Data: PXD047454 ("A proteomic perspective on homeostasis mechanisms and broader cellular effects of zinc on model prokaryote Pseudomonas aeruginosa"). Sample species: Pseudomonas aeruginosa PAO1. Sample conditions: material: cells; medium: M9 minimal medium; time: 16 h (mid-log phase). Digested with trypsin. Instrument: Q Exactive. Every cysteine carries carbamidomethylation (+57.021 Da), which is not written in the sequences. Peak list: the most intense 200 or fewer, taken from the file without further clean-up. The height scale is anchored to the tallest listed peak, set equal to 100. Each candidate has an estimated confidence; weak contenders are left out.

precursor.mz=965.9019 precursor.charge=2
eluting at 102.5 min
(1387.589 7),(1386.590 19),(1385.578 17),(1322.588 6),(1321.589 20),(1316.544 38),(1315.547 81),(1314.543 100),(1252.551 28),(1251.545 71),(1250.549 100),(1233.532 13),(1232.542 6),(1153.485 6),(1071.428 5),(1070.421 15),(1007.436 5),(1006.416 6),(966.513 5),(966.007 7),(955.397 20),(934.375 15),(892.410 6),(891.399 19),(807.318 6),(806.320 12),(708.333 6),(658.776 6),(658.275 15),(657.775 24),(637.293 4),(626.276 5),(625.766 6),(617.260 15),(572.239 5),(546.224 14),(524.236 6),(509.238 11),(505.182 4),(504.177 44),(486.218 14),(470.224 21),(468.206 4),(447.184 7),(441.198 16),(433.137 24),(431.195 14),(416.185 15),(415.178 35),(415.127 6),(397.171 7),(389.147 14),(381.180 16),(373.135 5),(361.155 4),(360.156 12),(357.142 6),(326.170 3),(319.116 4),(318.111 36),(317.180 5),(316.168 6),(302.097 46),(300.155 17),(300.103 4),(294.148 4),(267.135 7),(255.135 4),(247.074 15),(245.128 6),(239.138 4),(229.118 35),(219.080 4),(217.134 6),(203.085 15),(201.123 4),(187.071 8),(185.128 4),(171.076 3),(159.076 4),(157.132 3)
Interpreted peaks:
294.15	y2
381.18	y3
509.24	y4
637.29	y5
708.33	y6
955.40	y8
1070.42	y9
1314.54	y11
657.78	y11++
1385.58	y12
229.12	b2
300.16	b3
415.18	b4
546.22	b5
617.26	b6
317.18	y3-CH4SO
891.40	y8-CH4SO
1153.49	y10-CH4SO
1250.55	y11-CH4SO
1321.59	y12-CH4SO
397.17	b4-H2O
201.12	a2
302.10	int(DAD)
318.11	int(ADM)
360.16	int(PFD)
389.15	int(ADMA)
431.20	int(APFD)
433.14	int(DADM)
447.18	int(PFDS)
319.12	int(ADM) M+1
361.16	int(PFD) M+1
416.19	b4 M+1
658.28	y11++ M+1
658.78	y11++ M+2
892.41	y8-CH4SO M+1
1071.43	y9 M+1
1251.55	y11-CH4SO M+1
1252.55	y11-CH4SO M+2
1315.55	y11 M+1
1316.54	y11 M+2
1322.59	y12-CH4SO M+1
1386.59	y12 M+1
1387.59	y12 M+2
Peptide: LDADMAPFDSCAQQSM[Oxidation]K
Confidence in the match: 99%
Lower-ranked matches: none in contention
Mods: oxidation on M16
Chemical formula: C78H123N21O30S3
Mass error: -0.7 ppm
Explained intensity: 75%
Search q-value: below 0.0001
Protein match: Probable sugar-binding periplasmic protein (PA3190, Q9HZ48)
Organism: Pseudomonas aeruginosa
Stretches of unproven order: L1-D2, P7-F8, S10-C11, M16-K17